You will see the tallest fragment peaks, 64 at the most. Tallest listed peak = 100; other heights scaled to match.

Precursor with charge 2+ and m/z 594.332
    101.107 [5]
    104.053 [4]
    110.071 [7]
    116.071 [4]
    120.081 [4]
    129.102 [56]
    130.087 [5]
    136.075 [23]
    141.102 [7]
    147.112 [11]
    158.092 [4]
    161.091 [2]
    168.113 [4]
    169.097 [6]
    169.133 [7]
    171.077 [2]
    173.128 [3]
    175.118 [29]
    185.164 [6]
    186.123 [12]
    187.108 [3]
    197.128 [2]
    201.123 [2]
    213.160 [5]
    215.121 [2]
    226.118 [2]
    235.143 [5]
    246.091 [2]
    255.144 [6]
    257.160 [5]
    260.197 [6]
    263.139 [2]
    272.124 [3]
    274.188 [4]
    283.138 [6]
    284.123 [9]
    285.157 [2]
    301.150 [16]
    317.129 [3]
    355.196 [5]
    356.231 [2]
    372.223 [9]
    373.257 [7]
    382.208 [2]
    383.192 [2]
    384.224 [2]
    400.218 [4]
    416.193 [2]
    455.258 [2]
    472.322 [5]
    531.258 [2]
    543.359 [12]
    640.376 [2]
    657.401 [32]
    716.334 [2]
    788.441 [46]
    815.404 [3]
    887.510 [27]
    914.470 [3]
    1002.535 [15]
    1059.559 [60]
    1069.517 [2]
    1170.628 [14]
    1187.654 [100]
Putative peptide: KGDVMNAVVVR
Confidence: firm
PTMs: none
Chemical formula: C50H90N16O15S
Theoretical neutral mass: 1186.6492 Da
Marked peaks:
175.118,y1
274.188,y2
373.257,y3
472.322,y4
543.359,y5
657.401,y6
788.441,y7
887.510,y8
1002.535,y9
1059.559,y10
186.123,b2
301.150,b3
400.218,b4
531.258,b5
716.334,b7
815.404,b8
914.470,b9
158.092,y1-17
257.160,y2-17
356.231,y3-17
640.376,y6-17
168.113,b2-18
169.097,b2-17
283.138,b3-18
284.123,b3-17
382.208,b4-18
383.192,b4-17
101.107,a1
372.223,a4
1187.654,precursor
246.091,MN internal
272.124,GDV internal
285.157,NAV internal
317.129,MNA internal
384.224,NAVV internal
416.193,VMNA internal
104.053,Imm-M

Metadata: The protease used was trypsin. MS/MS acquired on Q Exactive. Where isotope peaks gave a fragment's charge, it was converted to its singly charged m/z.